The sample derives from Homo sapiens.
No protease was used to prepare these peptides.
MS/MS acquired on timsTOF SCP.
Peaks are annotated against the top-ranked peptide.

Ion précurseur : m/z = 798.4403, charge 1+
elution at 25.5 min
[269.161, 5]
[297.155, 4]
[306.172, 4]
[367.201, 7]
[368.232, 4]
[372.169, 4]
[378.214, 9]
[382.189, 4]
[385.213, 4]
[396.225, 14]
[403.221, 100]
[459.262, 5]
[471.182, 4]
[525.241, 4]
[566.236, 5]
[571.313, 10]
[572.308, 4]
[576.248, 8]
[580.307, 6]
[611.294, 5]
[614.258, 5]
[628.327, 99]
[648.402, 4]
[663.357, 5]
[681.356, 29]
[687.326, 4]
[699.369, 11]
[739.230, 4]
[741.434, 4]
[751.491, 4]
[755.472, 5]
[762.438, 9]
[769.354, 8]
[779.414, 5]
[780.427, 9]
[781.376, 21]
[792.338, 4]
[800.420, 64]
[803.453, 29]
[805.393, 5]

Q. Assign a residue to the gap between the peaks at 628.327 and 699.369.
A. The gap is 71.042, which matches alanine (A), residue mass 71.037.

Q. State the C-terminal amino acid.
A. It is valine (V).

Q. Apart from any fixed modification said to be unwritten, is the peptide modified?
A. Negative.

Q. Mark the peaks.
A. 306.172 [y3 +STV], 403.221 [y4 +P], 571.313 [y6 +PA], 628.327 [y7 +G], 699.369 [y8 +A], 396.225 [b5], 580.307 [b7 +PS], 681.356 [b8 +T], 385.213 [y4-H2O], 378.214 [b5-H2O], 663.357 [b8-H2O], 368.232 [a5], 780.427 [prec-H2O], 297.155 [int. AGPA], 572.308 [y6+i]

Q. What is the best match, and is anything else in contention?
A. VAGPAPSTV (very high)

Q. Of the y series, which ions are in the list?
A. y3, y4, y6, y7 and y8.

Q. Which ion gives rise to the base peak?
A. The identity of the m/z 403.221 peak is y4: the last 4 residues (PSTV), charge 1+.